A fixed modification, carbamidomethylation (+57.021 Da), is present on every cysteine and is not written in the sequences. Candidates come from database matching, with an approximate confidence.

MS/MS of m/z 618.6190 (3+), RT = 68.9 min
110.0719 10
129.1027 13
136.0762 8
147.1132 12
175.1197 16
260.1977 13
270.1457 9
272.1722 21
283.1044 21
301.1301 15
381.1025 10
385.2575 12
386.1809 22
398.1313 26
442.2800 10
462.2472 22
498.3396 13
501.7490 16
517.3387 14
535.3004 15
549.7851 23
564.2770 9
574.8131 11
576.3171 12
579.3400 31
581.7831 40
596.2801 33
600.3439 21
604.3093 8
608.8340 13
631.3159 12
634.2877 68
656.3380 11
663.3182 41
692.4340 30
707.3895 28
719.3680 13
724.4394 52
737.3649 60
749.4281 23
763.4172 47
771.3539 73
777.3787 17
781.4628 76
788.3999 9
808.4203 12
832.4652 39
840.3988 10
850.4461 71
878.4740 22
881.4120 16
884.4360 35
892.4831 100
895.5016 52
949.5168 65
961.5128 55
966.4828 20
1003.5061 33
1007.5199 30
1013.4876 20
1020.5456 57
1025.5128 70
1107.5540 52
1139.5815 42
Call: EGNDLYHEM(+15.99)MTTGVIK (good) / EGNDLYHEMM(+15.99)TTGVIK (speculative)
These differ only in where the modification sits.
Mods: oxidation on M9 | Theoretical neutral mass: 1852.8335 Da | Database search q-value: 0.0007 | Organism: Toxoplasma gondii | Precursor neutral mass: 1852.835 Da
Annotation (first sequence): 147.1132 (y1); 260.1977 (y2); 517.3387 (y5); 749.4281 (y7); 1025.5128 (y9); 581.7831 (y10(2+)); 663.3182 (y11(2+)); 777.3787 (y13(2+)); 129.1027 (y1-H2O); 832.4652 (y8-CH4SO); 961.5128 (y9-CH4SO); 549.7851 (y10-CH4SO(2+)); 631.3159 (y11-CH4SO(2+)); 283.1044 (b3-H2O); 398.1313 (b4-H2O); 110.0719 (imm H); 136.0762 (imm Y)

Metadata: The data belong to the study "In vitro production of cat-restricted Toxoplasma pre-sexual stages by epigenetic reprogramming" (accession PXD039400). The study covers Homo sapiens and Toxoplasma gondii RH. Sample details: strain: RH AP2XII-1 mAID / AP2XI-2 mAID; material: infected human foreskin fibroblast cells; genotype: AP2XII-1 and AP2XI-2 conditional double knockdown (auxin-inducible degron); treatment: indole-3-acetic acid (AP2 depletion); time: 48 h; medium: DMEM with 10% fetal bovine serum. Proteolysis was carried out with trypsin. Mass spectrometer: Q Exactive HF.